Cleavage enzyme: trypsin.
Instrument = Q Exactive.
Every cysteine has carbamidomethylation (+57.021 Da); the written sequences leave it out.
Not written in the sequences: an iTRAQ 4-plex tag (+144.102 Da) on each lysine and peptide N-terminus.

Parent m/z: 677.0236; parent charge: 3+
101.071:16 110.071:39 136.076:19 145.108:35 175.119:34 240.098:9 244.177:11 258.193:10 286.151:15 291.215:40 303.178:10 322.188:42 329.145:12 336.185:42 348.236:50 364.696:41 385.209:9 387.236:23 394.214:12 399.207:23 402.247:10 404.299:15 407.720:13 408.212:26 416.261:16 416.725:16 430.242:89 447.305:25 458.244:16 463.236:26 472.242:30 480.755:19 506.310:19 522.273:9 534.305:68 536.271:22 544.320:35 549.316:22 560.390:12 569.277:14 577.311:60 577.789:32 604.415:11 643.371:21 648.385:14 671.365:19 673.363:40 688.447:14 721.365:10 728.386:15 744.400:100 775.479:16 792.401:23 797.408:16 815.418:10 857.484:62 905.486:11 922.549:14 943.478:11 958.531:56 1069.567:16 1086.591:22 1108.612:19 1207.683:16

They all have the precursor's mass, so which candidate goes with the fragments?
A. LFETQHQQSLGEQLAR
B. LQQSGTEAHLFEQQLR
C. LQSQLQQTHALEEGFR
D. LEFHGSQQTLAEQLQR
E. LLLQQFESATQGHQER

D - LEFHGSQQTLAEQLQR. b and y ions with a match: 4 for A, 5 for B, 3 for C, 21 for D and 3 for E.

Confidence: 99%
Peak annotations:
- 101.071: imm(Q)
- 110.071: imm(H)
- 145.108: cleaved tag
- 175.119: y1
- 258.193: b1
- 286.151: y2-NH3
- 303.178: y2
- 329.145: internal-AEQ
- 336.185: b4++
- 364.696: b5++
- 387.236: b2
- 399.207: b6-H2O++
- 408.212: b6++
- 416.261: y3
- 463.236: b7-H2O++
- 472.242: b7++
- 506.310: a3
- 534.305: b3
- 536.271: b8++
- 544.320: y4
- 577.789: b9-H2O++
- 643.371: a4
- 671.365: b4
- 673.363: y5
- 728.386: b5
- 744.400: y6
- 797.408: b6-H2O
- 815.418: b6
- 857.484: y7
- 943.478: b7
- 958.531: y8
- 1069.567: y9-NH3
- 1086.591: y9